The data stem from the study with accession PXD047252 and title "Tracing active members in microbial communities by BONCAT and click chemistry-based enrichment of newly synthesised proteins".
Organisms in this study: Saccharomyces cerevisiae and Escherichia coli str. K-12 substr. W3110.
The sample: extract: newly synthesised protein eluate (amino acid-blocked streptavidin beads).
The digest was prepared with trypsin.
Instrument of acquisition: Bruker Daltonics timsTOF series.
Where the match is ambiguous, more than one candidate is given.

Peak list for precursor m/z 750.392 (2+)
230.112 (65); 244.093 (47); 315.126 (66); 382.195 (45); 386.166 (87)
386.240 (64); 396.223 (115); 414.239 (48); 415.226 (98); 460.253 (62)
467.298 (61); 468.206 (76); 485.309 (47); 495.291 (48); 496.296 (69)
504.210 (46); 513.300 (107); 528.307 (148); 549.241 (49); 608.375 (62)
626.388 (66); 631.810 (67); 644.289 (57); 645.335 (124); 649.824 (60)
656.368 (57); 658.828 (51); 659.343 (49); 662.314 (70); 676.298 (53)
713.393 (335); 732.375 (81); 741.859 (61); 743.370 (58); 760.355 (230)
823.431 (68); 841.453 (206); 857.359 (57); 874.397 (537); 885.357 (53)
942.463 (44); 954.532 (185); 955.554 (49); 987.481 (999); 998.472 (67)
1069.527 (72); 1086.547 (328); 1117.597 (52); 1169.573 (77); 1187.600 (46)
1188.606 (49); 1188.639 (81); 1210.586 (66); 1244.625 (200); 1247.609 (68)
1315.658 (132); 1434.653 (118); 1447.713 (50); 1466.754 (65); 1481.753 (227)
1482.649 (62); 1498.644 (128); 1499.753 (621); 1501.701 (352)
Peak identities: {"y4+": 460.25, "y6+ +AN": 645.34, "y7+ +D": 760.36, "y8+ +N": 874.40, "y9+ +L": 987.48, "y10+ +V": 1086.55, "y11+ +T": 1187.60, "y12+ +G": 1244.63, "y13+ +A": 1315.66, "b5+": 414.24, "b6+ +V": 513.30, "b7+ +L": 626.39, "y8-NH3+": 857.36, "y10-NH3+": 1069.53, "y11-H2O+": 1169.57, "y13-NH3++": 649.82, "b5-H2O+": 396.22, "b6-H2O+": 495.29, "b7-H2O+": 608.38, "a5+": 386.24, "a6+": 485.31, "internal AGT": 230.11, "y11+ iso1": 1188.61}
Sequences that fit:
1. ALAGTVLNDANNQAK 0.99
Elemental formula: C62H106N20O23
Theoretical neutral mass: 1498.7740 Da
Intensity explained: 46%
Source protein: D-galactose/methyl-galactoside binding periplasmic protein MglB (mglB, P0AEE5)
Position in protein: 272-286
Protein's organism: Escherichia coli
Precursor neutral mass: 1498.769 Da
Cleavage: one end was not made by the enzyme
Order not shown by the fragments: A1-L2, A10-N11, N12-K15